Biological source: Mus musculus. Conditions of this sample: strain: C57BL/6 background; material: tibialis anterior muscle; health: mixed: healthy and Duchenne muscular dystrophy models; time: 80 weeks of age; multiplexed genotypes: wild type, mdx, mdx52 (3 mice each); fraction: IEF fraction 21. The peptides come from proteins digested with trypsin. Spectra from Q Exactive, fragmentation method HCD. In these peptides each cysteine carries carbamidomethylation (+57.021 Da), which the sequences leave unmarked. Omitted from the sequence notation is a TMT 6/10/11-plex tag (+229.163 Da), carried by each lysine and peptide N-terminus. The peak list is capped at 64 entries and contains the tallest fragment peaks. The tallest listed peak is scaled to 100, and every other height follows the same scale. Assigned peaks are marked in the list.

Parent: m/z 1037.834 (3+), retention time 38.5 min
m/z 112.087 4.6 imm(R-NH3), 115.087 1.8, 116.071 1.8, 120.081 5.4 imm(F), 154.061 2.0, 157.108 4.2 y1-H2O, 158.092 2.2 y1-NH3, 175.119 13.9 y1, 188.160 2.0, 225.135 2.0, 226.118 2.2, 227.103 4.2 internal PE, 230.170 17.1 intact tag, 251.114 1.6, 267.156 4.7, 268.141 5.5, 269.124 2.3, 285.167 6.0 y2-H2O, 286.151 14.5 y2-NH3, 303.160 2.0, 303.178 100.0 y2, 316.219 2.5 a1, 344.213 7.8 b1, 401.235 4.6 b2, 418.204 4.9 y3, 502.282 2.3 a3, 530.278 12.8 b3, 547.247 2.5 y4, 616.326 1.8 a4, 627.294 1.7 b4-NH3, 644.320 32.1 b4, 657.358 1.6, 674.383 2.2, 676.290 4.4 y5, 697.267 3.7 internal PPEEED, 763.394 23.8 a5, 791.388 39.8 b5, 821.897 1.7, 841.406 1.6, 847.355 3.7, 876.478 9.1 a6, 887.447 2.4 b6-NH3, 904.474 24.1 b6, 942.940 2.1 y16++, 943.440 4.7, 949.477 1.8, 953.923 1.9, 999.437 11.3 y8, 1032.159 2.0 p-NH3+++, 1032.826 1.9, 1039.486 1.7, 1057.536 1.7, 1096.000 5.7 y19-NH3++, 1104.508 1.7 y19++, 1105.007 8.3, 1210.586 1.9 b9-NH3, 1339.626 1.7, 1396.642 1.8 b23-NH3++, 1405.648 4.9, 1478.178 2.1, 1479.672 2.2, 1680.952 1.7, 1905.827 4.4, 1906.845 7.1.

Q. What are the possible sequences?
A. NGENFIPPENETQGSLRPPEEEDQR [confident]

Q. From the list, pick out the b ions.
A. b1, b2, b3, b4, b5 and b6.

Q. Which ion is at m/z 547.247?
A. m/z 547.247 is assigned as y4, that is, the last 4 residues (EDQR), charge 1+.